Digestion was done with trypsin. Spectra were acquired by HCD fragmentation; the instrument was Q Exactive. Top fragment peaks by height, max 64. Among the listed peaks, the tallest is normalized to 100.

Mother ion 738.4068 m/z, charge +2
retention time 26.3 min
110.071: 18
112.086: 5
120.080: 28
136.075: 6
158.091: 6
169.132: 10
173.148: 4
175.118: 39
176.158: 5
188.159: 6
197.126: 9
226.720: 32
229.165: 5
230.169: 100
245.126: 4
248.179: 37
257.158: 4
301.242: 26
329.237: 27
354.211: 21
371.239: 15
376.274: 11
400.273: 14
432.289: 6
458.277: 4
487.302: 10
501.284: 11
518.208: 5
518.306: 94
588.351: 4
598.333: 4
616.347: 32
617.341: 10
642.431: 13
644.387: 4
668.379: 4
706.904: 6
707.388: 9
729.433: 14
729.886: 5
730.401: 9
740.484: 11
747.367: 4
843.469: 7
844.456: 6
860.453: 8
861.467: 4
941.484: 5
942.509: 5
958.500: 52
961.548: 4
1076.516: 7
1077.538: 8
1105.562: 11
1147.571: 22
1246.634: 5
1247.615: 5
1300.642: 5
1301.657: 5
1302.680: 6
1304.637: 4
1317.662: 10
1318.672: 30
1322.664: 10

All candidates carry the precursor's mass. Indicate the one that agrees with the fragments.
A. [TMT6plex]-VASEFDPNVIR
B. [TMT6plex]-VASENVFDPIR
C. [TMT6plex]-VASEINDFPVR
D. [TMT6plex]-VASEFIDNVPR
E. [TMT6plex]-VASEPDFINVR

Candidate C.

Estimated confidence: 99%
Identified fragments: 112.086 -> imm R-NH3; 120.080 -> imm F; 158.091 -> y1-NH3; 169.132 -> internal PV-CO; 175.118 -> y1; 197.126 -> internal PV; 230.169 -> tag ion; 245.126 -> internal FP; 257.158 -> y2-NH3; 301.242 -> a1; 329.237 -> b1; 354.211 -> y3-NH3; 371.239 -> y3; 400.273 -> b2; 487.302 -> b3; 501.284 -> y4-NH3; 518.306 -> y4; 588.351 -> a4; 598.333 -> b4-H2O; 616.347 -> b4; 617.341 -> b4+i; 729.433 -> b5; 729.886 -> precursor-NH3^2; 747.367 -> y6; 843.469 -> b6; 860.453 -> y7; 861.467 -> y7+i; 941.484 -> b7-NH3; 958.500 -> b7; 1076.516 -> y9; 1105.562 -> b8; 1147.571 -> y10